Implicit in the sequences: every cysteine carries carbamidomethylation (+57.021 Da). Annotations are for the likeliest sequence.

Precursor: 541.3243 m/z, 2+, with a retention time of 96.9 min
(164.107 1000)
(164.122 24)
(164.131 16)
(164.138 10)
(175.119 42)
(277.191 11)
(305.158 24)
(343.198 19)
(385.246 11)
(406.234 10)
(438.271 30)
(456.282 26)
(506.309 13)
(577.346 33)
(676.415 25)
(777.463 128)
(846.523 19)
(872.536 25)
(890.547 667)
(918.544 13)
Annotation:
m/z 175.12: y1 +R
m/z 506.31: y4 +AIF
m/z 577.35: y5 +A
m/z 676.42: y6 +V
m/z 777.46: y7 +T
m/z 890.55: y8 +L
m/z 406.23: b3 +(me2)-YLT
m/z 305.16: y2-NH3
m/z 872.54: y8-H2O
m/z 164.11: a1
m/z 277.19: a2
m/z 343.20: int. TVAA
m/z 385.25: int. LTVA
First choice: (me2)-YLTVAAIFR
How sure: strong
PTMs: dimethylation on the N-terminus
Elemental formula: C53H84N12O12
Theoretical neutral mass: 1080.6332 Da
Mass error: +0.8 ppm
Measured neutral mass: 1080.634 Da

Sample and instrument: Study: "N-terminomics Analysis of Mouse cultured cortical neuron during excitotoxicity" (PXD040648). Sample organism: Mus musculus. The sample: strain: C57BL/6; material: primary cortical neurons (embryonic, 7 days in vitro); medium: neurobasal medium with B27; extract: N-terminal peptide enrichment (TAILS); fraction: fraction 2. Proteolytic enzyme: trypsin. Peptides were fragmented with HCD and the spectra were recorded on LTQ Orbitrap.